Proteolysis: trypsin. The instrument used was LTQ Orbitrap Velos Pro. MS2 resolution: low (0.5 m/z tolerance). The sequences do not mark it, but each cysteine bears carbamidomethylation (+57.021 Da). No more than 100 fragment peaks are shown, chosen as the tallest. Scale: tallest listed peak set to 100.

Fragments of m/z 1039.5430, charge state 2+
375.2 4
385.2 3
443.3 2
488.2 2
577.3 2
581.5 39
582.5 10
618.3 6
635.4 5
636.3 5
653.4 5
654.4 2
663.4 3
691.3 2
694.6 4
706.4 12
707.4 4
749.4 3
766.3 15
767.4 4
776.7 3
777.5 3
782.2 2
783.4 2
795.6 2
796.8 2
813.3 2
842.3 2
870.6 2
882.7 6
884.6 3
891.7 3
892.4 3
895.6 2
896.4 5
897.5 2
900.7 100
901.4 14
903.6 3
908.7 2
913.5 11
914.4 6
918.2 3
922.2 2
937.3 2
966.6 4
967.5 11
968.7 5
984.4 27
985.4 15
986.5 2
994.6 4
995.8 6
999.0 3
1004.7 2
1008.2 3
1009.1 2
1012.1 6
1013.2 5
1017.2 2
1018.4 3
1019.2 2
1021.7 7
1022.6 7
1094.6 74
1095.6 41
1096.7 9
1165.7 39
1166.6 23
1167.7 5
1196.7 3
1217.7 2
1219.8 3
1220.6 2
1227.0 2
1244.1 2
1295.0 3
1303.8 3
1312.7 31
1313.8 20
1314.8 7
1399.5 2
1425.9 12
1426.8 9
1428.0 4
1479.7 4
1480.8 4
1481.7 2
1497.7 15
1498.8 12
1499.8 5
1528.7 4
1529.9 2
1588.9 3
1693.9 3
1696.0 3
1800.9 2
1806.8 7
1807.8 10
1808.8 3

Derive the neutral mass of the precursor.
2077.071 Da, where the mass equals 2 times (m/z − 1.00728).

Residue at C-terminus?
R = arginine.

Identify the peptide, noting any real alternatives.
  FMPNYLFAPDSTLPVIPR (confidence 99%)

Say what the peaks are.
385.2  y3
581.5  y5
582.5  y5 iso1
635.4  b5-H2O
653.4  b5
654.4  b5 iso1
694.6  y6
749.4  b6-NH3
766.3  b6
767.4  b6 iso1
777.5  y7-H2O
795.6  y7
882.7  y8
896.4  b7-NH3
897.5  b7-NH3 iso1
900.7  y16 2+
913.5  b7
914.4  b7 iso1
967.5  b8-NH3
984.4  b8
985.4  b8 iso1
1094.6  y10
1095.6  y10 iso1
1165.7  y11
1166.6  y11 iso1
1196.7  b10
1312.7  y12
1313.8  y12 iso1
1425.9  y13
1426.8  y13 iso1
1479.7  b13-H2O
1480.8  b13-NH3
1481.7  b13-NH3 iso1
1497.7  b13
1498.8  b13 iso1
1588.9  y14
1693.9  b15

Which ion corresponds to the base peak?
For m/z 900.7, the assignment is y16 2+: the last 16 residues (PNYLFAPDSTLPVIPR), charge 2+.

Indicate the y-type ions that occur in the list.
y3, y5, y6, y7, y8, y10, y11, y12, y13, y14 and y16.